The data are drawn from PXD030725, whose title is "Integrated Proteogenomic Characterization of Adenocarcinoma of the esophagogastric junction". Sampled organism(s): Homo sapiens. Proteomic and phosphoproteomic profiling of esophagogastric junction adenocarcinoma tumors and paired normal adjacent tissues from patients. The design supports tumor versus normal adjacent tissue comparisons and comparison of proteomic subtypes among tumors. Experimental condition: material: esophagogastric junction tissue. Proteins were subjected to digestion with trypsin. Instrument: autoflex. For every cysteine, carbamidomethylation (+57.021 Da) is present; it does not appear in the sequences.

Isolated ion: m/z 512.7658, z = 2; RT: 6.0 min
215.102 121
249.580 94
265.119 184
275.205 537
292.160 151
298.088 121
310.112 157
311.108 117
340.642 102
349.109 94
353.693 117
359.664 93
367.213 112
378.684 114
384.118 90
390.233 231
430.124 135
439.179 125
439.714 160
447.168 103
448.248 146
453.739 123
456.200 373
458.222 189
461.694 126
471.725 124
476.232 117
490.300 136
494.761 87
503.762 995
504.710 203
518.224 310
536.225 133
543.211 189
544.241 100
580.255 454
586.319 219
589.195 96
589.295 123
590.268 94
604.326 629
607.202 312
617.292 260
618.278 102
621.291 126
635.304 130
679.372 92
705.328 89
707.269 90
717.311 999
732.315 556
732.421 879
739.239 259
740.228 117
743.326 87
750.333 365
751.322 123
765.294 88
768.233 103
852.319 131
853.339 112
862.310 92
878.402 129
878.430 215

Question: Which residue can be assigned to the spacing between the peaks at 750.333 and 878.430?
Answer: The residue matching the gap of 128.097 is lysine (K), residue mass 128.095.

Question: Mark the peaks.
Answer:
215.102: internal-DV
265.119: a2+
275.205: y2+
390.233: y3+
439.714: b7++
448.248: y7++
458.222: internal-KDVD
503.762: precursor-H2O++
518.224: b4-H2O+
536.225: b4+
586.319: y5-H2O+
604.326: y5+
617.292: b5-H2O+
618.278: b5-NH3+
635.304: b5+
732.315: b6-H2O+
732.421: y6+
750.333: b6+
878.430: b7+

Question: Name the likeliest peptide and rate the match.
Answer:
1. EYKDVDKK (99%)
Further peaks fit a co-eluting peptide: DGHHCCLK/2 at m/z 513.71, with b3+ 310.112, b4+ 447.168, y4+ 580.255, b5+ 607.202, y5+ 717.311